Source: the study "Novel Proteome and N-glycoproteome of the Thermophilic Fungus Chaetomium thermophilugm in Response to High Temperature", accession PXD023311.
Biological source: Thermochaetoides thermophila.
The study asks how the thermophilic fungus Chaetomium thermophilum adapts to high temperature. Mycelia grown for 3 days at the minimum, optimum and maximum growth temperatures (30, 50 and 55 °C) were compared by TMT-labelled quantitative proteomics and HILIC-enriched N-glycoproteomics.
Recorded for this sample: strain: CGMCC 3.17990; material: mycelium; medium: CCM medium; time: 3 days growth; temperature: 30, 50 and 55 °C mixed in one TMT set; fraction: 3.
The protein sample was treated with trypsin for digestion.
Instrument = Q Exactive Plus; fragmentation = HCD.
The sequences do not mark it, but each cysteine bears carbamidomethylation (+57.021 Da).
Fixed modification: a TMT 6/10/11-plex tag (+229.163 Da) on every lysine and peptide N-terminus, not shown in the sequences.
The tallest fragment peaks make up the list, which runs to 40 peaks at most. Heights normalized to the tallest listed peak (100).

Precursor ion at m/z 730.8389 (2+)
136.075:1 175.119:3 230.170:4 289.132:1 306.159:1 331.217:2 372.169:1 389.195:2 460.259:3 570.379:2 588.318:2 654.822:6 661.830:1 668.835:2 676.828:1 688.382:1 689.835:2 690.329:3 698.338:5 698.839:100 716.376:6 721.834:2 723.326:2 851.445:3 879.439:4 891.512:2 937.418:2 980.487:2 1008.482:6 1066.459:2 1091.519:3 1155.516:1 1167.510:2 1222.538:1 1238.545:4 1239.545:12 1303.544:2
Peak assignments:
175.119,y1 +R
306.159,y2 +M
331.217,b1 +T
460.259,b2 +E
588.318,b3 +Q
716.376,b4 +Q
879.439,b5 +Y
1008.482,b6 +E
1155.516,b7 +M(ox)
289.132,y2-NH3
389.195,y3-CH4SO
937.418,y7-CH4SO
1066.459,y8-CH4SO
1091.519,b7-CH4SO
688.382,a4
851.445,a5
980.487,a6
698.839,p-CH4SO 2+
721.834,p-H2O 2+
136.075,Y immonium
230.170,intact tag
Best candidate: TEQQYEM(ox)MR
ID confidence: 99%
Mods: oxidation on M7; Chemical formula: C57[13C]4H98N15[15N]O21S2; Monoisotopic mass: 1459.6638 Da; Matched intensity: 75%; Bonds covered: 8 of 8; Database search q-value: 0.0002; Source protein: Glucanase (CTHT_0045780, G0S9G3); Location: 129-137; Protein's organism: Chaetomium thermophilum; Residues whose order the peaks leave open: none